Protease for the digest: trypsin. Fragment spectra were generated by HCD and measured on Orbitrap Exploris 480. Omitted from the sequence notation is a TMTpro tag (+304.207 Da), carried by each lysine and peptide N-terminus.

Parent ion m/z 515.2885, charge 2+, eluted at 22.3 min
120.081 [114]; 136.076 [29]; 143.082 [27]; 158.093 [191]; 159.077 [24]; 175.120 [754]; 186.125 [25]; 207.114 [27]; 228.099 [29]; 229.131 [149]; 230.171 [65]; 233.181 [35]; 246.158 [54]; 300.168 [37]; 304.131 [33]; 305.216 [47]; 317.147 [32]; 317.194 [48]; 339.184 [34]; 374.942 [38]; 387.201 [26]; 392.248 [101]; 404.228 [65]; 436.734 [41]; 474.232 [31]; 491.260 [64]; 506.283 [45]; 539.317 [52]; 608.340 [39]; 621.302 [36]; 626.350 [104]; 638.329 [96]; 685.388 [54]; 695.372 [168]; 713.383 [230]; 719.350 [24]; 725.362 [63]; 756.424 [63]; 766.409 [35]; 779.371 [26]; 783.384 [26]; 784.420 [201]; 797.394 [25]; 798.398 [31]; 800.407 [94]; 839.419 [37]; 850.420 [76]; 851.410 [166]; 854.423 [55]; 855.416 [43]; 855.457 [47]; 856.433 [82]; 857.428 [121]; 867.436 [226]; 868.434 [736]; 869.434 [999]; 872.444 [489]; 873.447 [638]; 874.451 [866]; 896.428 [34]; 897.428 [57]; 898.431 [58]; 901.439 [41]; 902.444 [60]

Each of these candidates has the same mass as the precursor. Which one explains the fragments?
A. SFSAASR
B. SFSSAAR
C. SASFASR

B; SFSSAAR. The b and y ions that match come to 8 for A, 12 for B and 4 for C.

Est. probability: 99%
Explained peaks:
120.08 → imm. F
158.09 → y1-NH3
175.12 → y1
229.13 → y2-NH3
246.16 → y2
300.17 → y3-NH3
305.22 → whole tag
317.15 → int. SSAA
317.19 → y3
387.20 → y4-NH3
392.25 → b1
404.23 → y4
474.23 → y5-NH3
491.26 → y5
506.28 → prec-H2O++
539.32 → b2
608.34 → b3-H2O
621.30 → y6-NH3
626.35 → b3
638.33 → y6
685.39 → a4
695.37 → b4-H2O
713.38 → b4
756.42 → a5
766.41 → b5-H2O
784.42 → b5
855.46 → b6